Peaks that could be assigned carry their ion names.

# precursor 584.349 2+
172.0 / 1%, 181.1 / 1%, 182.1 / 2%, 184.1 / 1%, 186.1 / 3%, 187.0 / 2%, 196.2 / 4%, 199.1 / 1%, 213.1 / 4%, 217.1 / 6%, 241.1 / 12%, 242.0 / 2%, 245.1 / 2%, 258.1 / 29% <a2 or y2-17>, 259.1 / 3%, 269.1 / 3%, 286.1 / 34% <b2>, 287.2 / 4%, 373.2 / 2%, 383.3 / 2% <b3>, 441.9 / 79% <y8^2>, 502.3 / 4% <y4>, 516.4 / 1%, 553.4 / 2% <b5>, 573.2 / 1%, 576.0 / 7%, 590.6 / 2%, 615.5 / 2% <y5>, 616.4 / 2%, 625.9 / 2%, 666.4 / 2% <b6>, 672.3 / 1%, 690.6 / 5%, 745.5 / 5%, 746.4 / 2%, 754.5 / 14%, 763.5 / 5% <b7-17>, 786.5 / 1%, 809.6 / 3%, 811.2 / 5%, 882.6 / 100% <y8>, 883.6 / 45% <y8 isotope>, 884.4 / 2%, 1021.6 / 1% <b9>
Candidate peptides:
1) WVPGILNLQK, confident
PTMs: none
Formula: C56H90N14O13
Theoretical neutral mass: 1166.6812 Da
Protein match: Phosphoserine aminotransferase (serC, A0A9X5LTG5)
Position in protein: 233-242
Measured neutral mass: 1166.683 Da
Order not shown by the fragments: W1-V2, G4-I5, N7-Q9

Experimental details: Derived from Cutibacterium granulosum DSM 20700. Digest: trypsin. Run on Orbitrap Fusion Lumos, fragmented with CID. Fragment tolerance: 0.5 m/z.